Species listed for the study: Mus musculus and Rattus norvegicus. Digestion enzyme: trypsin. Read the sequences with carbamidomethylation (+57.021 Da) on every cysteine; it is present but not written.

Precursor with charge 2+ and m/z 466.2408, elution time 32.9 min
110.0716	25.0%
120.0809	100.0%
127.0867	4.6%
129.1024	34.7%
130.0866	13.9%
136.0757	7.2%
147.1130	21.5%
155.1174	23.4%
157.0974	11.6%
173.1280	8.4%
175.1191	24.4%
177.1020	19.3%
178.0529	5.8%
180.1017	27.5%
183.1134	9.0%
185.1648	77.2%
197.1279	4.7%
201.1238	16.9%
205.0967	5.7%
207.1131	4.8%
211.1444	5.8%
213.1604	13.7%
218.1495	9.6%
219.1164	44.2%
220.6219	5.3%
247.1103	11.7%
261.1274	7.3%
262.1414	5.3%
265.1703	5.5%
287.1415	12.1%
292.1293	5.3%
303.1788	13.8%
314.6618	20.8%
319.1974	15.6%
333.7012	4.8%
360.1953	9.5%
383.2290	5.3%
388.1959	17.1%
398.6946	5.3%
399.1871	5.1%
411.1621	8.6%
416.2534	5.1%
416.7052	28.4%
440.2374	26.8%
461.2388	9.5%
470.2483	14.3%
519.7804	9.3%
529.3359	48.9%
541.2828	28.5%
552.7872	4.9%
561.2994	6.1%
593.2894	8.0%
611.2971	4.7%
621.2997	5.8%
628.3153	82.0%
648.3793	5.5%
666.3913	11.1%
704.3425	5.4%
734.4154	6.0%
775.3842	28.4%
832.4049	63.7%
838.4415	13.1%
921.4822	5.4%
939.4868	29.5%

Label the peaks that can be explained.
[(175.1191, "y1 +R"), (303.1788, "y2 +Q"), (440.2374, "y3 +H"), (541.2828, "y4 +T"), (628.3153, "y5 +S"), (314.6618, "y5^2"), (775.3842, "y6 +F"), (388.1959, "y6^2"), (832.4049, "y7 +G"), (416.7052, "y7^2"), (157.0974, "b2 +VG"), (262.1414, "y4-H2O^2"), (611.2971, "b6-H2O"), (129.1024, "a2"), (177.1020, "GF-CO internal"), (205.0967, "GF internal"), (292.1293, "GFS internal"), (110.0716, "Imm-H"), (120.0809, "Imm-F")]

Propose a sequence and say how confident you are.
1. VGFSTHQR, 0.99

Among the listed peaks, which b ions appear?
b2.